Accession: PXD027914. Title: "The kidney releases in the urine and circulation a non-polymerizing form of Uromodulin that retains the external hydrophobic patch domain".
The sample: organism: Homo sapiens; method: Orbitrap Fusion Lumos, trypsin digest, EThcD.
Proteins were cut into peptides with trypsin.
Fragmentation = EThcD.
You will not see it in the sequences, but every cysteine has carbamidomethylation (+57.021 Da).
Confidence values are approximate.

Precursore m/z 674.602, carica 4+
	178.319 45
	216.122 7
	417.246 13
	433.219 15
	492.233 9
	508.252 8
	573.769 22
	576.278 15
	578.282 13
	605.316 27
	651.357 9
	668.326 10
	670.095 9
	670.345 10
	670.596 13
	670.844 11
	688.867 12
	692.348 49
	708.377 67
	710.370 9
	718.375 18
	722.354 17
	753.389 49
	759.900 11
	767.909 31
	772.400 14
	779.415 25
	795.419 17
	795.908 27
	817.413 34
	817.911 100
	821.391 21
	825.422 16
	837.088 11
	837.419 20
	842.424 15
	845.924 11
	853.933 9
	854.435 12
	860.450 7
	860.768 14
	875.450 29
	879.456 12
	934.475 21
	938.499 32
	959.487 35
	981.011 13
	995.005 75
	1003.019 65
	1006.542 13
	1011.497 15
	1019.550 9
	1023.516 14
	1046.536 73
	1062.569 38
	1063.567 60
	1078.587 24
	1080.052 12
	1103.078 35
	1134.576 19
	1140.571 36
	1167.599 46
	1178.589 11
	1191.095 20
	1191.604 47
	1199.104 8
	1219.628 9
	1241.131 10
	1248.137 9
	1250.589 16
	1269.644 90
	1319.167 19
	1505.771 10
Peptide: VAQTHPGAQVGDVVEEKIESIEFGR
Estimated probability: 0.90
Alternative assignments: -
Chemical formula: C117H187N33O40
Theoretical neutral mass: 2694.3613 Da
Share of listed intensity explained: 76%
Bonds covered: 23 of 24
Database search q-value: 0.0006
Residues the ladder does not order: Q9-V10
Ions assigned: z2 (216.122); c4 (417.246); z4 (492.233); y4 (508.252); z5 (605.316); c6 (651.357); precursor-18(4+) (670.095); precursor-17(4+) (670.345); precursor-17(4+)+i (670.596); precursor-17(4+)+2i (670.844); c14(2+) (688.867); z6 (692.348); z12(2+) (710.370); y12(2+) (718.375); c15(2+) (753.389); z13(2+) (759.900); y13(2+) (767.909); c8 (779.415); z14(2+) (817.413); c16(2+) (817.911); z7 (821.391); y14(2+) (825.422); z23(3+) (837.088); z23(3+)+i (837.419); y23(3+) (842.424); z15(2+) (845.924); y15(2+) (853.933); y15(2+)+i (854.435); z24(3+) (860.768); z8 (934.475); c18(2+) (938.499); z17(2+) (959.487); z18(2+) (995.005); y18(2+) (1003.019); c10 (1006.542); z19(2+) (1023.516); b11 (1046.536); z9 (1062.569); c11 (1063.567); y9 (1078.587); y20(2+) (1080.052); c21(2+) (1103.078); z21(2+) (1140.571); c22(2+) (1167.599); c12 (1178.589); z22(2+) (1191.095); z10 (1191.604); y22(2+) (1199.104); c23(2+) (1241.131); c24(2+) (1269.644); c15 (1505.771)